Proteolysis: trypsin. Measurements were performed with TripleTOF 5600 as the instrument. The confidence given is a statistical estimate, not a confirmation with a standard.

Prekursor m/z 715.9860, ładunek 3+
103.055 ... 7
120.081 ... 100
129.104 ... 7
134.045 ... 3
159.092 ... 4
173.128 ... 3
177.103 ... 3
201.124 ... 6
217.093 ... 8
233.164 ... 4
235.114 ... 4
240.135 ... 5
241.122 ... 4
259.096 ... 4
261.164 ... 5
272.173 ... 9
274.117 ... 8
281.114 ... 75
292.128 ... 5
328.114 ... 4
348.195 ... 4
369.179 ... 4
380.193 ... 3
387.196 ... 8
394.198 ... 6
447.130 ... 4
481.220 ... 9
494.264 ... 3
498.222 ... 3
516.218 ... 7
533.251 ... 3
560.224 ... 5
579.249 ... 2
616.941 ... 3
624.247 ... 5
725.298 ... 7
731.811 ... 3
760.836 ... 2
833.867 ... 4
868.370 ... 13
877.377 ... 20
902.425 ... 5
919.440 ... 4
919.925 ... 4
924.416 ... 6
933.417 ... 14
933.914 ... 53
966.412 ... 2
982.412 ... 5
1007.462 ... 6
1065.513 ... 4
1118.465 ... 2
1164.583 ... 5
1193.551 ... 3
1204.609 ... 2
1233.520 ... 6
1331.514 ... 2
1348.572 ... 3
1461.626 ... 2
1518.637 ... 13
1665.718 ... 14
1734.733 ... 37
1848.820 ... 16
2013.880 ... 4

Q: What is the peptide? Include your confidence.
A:
#1 KEEEKEESEDDLGFSLFD (very strong, 99%)

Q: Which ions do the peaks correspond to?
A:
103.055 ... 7 unassigned
120.081 ... 100 imm. F
129.104 ... 7 unassigned
134.045 ... 3 y1
159.092 ... 4 unassigned
173.128 ... 3 internal SL-CO
177.103 ... 3 unassigned
201.124 ... 6 internal SL
217.093 ... 8 unassigned
233.164 ... 4 unassigned
235.114 ... 4 unassigned
240.135 ... 5 b2-H2O
241.122 ... 4 b2-NH3
259.096 ... 4 unassigned
261.164 ... 5 unassigned
272.173 ... 9 unassigned
274.117 ... 8 internal GFS-H2O
281.114 ... 75 y2
292.128 ... 5 internal GFS
328.114 ... 4 unassigned
348.195 ... 4 internal FSL
369.179 ... 4 b3-H2O
380.193 ... 3 unassigned
387.196 ... 8 unassigned
394.198 ... 6 y3
447.130 ... 4 unassigned
481.220 ... 9 y4
494.264 ... 3 unassigned
498.222 ... 3 b4-H2O
516.218 ... 7 unassigned
533.251 ... 3 unassigned
560.224 ... 5 unassigned
579.249 ... 2 unassigned
616.941 ... 3 unassigned
624.247 ... 5 unassigned
725.298 ... 7 unassigned
731.811 ... 3 unassigned
760.836 ... 2 unassigned
833.867 ... 4 unassigned
868.370 ... 13 b15-NH3++
877.377 ... 20 unassigned
902.425 ... 5 b7
919.440 ... 4 unassigned
919.925 ... 4 unassigned
924.416 ... 6 b16-H2O++
933.417 ... 14 b16++
933.914 ... 53 unassigned
966.412 ... 2 unassigned
982.412 ... 5 unassigned
1007.462 ... 6 unassigned
1065.513 ... 4 unassigned
1118.465 ... 2 b9
1164.583 ... 5 unassigned
1193.551 ... 3 unassigned
1204.609 ... 2 unassigned
1233.520 ... 6 b10
1331.514 ... 2 b11-NH3
1348.572 ... 3 unassigned
1461.626 ... 2 b12
1518.637 ... 13 b13
1665.718 ... 14 b14
1734.733 ... 37 b15-H2O
1848.820 ... 16 b16-NH3
2013.880 ... 4 unassigned

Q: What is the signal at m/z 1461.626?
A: The signal at m/z 1461.626 corresponds to b12, namely the first 12 residues (KEEEKEESEDDL), charge 1+.